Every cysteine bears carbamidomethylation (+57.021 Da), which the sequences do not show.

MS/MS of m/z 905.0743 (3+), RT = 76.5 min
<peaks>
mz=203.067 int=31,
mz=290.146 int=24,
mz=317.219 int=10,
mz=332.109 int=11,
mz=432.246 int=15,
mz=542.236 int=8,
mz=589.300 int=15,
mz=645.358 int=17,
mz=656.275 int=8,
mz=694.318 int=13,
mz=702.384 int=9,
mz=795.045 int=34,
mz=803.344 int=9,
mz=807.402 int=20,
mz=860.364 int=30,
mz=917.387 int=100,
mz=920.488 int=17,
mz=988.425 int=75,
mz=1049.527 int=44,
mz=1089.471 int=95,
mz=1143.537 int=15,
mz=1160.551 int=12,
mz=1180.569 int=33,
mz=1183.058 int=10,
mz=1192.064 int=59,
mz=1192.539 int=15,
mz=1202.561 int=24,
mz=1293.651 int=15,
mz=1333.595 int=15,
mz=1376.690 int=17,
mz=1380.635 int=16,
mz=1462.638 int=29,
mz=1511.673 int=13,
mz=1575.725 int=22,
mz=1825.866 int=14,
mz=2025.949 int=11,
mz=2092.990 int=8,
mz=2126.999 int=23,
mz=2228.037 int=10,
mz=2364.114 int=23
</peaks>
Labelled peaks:
b2: 203.07
y2: 290.15
b3: 332.11
y4: 542.24
y5: 656.28
y6: 803.34
y7: 860.36
y8: 917.39
y9: 988.43
y10: 1089.47
y22-NH3 2+: 1183.06
y11: 1202.56
y12: 1333.60
b13: 1380.64
y13: 1462.64
b14: 1511.67
y14: 1575.73
y16: 1825.87
y18: 2025.95
y19: 2127.00
y20: 2228.04
y22-H2O: 2364.11
Proposed peptides:
- SDEPGTTEAHLIEMLTAGGFNHDDR (99%)
PTMs: none
Elemental formula: C113H173N33O43S
Theoretical neutral mass: 2712.2086 Da
Bonds covered: 18 of 24
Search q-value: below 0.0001
From protein: Uncharacterized protein (SMACR_03826, A0A8S8ZLJ8)
Organism: Sordaria macrospora
Neutral mass: 2712.201 Da
Order not fixed by the main ion series: S1-D2, P4-G5, E8-A9, H10-L11, H22-D23, D24-R25

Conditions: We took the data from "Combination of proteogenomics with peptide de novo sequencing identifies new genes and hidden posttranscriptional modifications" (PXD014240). The sample is from Sordaria macrospora. Recorded for this sample: strain: R19027 (wild type); genotype: wild type; genome: PRJNA391581; material: mycelium; time: 7 days; medium: BMM liquid medium; method: trypsin digestion, pH 8. The protease used was trypsin.